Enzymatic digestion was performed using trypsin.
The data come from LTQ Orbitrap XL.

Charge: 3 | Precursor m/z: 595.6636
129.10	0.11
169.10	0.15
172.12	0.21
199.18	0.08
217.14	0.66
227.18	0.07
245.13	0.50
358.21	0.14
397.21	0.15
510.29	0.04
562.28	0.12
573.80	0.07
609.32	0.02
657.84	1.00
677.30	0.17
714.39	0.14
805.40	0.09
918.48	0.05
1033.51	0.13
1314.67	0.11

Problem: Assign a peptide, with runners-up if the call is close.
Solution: MLIIPAIDLKDGAC[+57.0215]VR, probability 99%

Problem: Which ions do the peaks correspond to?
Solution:
y12²⁺ 657.84
a2 217.14
b2 245.13
y6 677.30
internal PA 169.10
internal PAID 397.21
b3 358.21
y13²⁺ 714.39
y9 1033.51
y5 562.28
y12 1314.67
y7 805.40
internal LI-CO 199.18
internal LI 227.18
y10²⁺ 573.80
y8 918.48
internal PAIDL 510.29
y11²⁺ 609.32

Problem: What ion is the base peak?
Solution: At m/z 657.84: y12²⁺, corresponding to the last 12 residues (PAIDLKDGACVR), charge 2+.

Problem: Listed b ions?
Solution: b2 and b3.

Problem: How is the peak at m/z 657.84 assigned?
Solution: That's y12²⁺ at m/z 657.84, in other words the last 12 residues (PAIDLKDGACVR), charge 2+.